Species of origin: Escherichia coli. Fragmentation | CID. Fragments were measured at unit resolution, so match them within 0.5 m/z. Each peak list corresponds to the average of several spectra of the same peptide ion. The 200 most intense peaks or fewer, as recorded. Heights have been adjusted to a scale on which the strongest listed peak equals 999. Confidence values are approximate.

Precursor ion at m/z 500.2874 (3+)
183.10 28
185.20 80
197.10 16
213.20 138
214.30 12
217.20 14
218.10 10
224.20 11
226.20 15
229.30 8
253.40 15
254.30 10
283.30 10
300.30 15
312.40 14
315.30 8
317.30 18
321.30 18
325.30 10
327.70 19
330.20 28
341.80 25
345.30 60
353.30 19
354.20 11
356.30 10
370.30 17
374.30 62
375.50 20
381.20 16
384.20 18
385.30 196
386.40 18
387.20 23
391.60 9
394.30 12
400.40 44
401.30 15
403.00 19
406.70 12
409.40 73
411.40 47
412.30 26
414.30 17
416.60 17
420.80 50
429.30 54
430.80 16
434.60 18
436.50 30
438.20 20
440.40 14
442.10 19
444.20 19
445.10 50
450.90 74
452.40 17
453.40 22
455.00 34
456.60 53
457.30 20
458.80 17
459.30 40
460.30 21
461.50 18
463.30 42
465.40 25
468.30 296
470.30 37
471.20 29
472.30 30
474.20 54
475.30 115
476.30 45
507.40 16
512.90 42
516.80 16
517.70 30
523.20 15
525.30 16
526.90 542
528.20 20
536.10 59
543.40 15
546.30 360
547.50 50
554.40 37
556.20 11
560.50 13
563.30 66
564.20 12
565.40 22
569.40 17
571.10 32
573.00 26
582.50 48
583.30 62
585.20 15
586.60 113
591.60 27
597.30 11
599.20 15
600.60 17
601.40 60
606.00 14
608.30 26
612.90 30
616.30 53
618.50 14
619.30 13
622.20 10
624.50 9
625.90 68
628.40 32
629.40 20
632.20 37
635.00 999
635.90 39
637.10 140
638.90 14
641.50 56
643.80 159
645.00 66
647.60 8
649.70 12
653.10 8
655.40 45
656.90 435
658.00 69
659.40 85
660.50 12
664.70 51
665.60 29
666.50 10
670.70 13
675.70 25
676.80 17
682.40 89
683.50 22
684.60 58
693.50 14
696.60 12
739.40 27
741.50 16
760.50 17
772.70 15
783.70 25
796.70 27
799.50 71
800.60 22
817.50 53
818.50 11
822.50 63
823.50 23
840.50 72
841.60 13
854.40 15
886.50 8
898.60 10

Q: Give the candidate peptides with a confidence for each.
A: LVSEPGVGTIATGVAK - high, 99%

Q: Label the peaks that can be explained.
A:
* 185.20 = a2
* 213.20 = b2
* 374.30 = y4
* 429.30 = b4
* 457.30 = y5-H2O
* 468.30 = b10-H2O^2
* 475.30 = y5
* 476.30 = y5 iso1
* 526.90 = y12-H2O^2
* 546.30 = y6
* 583.30 = b6
* 635.00 = y14-H2O^2
* 643.80 = y14^2
* 659.40 = y7
* 660.50 = y7 iso1
* 682.40 = b7
* 683.50 = b7 iso1
* 739.40 = b8
* 817.50 = y9
* 818.50 = y9 iso1
* 840.50 = b9
* 841.60 = b9 iso1

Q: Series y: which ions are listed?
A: y4, y5, y6, y7, y9 and y14.

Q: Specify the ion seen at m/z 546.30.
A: m/z 546.30 is identified as y6, representing the last 6 residues (ATGVAK), charge 1+.

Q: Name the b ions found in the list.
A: b2, b4, b6, b7, b8 and b9.